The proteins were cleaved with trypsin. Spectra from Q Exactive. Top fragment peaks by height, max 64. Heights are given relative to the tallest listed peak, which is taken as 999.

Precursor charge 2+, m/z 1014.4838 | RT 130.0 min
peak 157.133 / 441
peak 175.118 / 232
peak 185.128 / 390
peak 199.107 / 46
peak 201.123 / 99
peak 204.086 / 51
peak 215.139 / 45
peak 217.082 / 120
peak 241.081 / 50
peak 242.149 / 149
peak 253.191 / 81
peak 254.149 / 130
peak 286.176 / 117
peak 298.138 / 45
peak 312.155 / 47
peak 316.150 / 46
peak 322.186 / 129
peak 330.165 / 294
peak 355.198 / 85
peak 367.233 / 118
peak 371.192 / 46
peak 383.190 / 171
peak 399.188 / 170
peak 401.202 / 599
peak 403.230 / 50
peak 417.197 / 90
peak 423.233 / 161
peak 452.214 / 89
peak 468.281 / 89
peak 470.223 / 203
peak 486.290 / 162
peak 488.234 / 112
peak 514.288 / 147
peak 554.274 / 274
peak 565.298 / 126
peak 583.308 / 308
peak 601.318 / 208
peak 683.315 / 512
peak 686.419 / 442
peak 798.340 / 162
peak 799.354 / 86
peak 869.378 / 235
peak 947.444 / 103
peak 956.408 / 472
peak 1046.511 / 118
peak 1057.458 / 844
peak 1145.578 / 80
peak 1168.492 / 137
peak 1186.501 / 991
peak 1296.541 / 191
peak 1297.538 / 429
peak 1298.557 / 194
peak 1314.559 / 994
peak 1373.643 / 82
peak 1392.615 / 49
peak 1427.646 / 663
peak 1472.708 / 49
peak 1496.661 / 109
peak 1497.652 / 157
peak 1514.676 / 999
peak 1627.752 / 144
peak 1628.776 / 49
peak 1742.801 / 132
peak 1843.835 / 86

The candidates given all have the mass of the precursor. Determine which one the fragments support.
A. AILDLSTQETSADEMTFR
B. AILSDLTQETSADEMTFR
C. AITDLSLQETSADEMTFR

The answer is C. Matched b and y ions stand at 13 for A, 13 for B and 21 for C.

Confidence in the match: high, 99%
Annotation: a2 (157.13), y1 (175.12), b2 (185.13), int(LS) (201.12), int(IT) (215.14), int(TD) (217.08), int(LQ) (242.15), b3 (286.18), int(DLS-H2O) (298.14), int(ITD-H2O) (312.16), int(DLS) (316.15), y2 (322.19), int(ITD) (330.17), int(LQE) (371.19), b4-H2O (383.19), b4 (401.20), int(TDLS) (417.20), y3 (423.23), a5 (486.29), b5 (514.29), y4 (554.27), b6-H2O (583.31), b6 (601.32), y5 (683.32), y6 (798.34), y7 (869.38), y8 (956.41), y9 (1057.46), y10-H2O (1168.49), y10 (1186.50), y11-H2O (1296.54), y11-NH3 (1297.54), y11 (1314.56), y12 (1427.65), y13-H2O (1496.66), y13-NH3 (1497.65), y13 (1514.68), y14 (1627.75), y15 (1742.80), y16 (1843.84)